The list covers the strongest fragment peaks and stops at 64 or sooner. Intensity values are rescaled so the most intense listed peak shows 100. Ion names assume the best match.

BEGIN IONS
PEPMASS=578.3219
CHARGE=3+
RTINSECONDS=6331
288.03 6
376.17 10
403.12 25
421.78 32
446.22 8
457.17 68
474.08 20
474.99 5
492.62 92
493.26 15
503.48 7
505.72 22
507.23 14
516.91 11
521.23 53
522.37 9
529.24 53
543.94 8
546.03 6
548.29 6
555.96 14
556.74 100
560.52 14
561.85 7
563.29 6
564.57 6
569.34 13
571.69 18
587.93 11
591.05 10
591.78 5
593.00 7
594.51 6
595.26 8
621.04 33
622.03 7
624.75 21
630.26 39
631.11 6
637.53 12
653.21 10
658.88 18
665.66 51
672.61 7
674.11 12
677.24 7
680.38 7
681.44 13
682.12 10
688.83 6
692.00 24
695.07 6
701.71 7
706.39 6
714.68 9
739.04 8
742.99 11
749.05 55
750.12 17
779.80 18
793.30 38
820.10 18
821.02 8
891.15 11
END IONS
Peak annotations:
y(2) +LR: 288.03
y(3) +D: 403.12
y(4) +A: 474.08
y(5) +F: 621.04
y(6) +A: 692.00
y(7) +G: 749.05
y(8) +A: 820.10
y(9) +A: 891.15
y(9)^2: 446.22
y(12)^2 +GQV: 587.93
y(14)^2 +TI: 695.07
b(5): 742.99
b(7)^2 +VA: 457.17
b(8)^2 +A: 492.62
b(9)^2 +G: 521.23
b(10)^2 +A: 556.74
b(11)^2 +F: 630.26
b(12)^2 +A: 665.66
b(14)^2 +DL: 779.80
y(6)-18: 674.11
y(4) isotope: 474.99
y(5) isotope: 622.03
y(7) isotope: 750.12
y(8) isotope: 821.02
Suggested sequence: (+229.16)-NTIGQVAAGAFADLR
Match confidence: 99%
Mods: a TMT 6/10/11-plex tag on the N-terminus | Chemical formula: C73[13C]4H126N21[15N]O23 | Calculated monoisotopic mass: 1731.9471 Da | Error: -1.8 ppm | Matched intensity: 59% | Backbone bonds with an ion: 12 of 14 | Organism: Mus musculus | Precursor neutral mass: 1731.944 Da | Order not fixed by the main ion series: T2-I3, G4-Q5

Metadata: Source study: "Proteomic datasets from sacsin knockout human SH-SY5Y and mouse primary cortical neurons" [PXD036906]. In terms of species, the sample is from Mus musculus. Digestion protease: trypsin. MS2 fragmentation method: CID. MS2 resolution: low (0.5 m/z tolerance).